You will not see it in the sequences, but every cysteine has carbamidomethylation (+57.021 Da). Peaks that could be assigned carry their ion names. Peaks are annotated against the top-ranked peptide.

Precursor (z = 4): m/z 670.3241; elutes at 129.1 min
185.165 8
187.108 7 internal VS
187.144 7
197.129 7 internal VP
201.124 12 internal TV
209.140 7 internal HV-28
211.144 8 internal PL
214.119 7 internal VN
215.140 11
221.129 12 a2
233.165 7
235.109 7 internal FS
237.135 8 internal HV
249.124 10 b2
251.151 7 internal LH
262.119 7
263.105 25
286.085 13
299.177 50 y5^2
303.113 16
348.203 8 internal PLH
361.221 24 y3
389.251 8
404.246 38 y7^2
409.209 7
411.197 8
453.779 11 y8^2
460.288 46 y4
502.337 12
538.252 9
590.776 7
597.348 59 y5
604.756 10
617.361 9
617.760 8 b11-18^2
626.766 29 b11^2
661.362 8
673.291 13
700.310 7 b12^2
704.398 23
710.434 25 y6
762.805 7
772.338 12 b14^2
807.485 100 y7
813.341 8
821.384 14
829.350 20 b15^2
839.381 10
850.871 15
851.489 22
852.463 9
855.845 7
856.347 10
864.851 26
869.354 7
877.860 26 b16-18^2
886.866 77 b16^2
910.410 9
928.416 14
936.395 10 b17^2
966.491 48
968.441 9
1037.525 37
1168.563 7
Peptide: FTVNLHTNTADFSGNDVPLHVSVR + a calcium ion in place of two protons (+37.947 Da) (site open) 40%
Neutral mass: 2677.267 Da

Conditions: Species in the dataset: Caenorhabditis elegans and Homo sapiens. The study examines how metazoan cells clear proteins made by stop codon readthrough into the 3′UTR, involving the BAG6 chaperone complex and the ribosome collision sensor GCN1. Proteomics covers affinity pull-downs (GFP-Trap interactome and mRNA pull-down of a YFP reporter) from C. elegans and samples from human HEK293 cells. The protease here was trypsin. Acquisition: HCD on Q Exactive HF.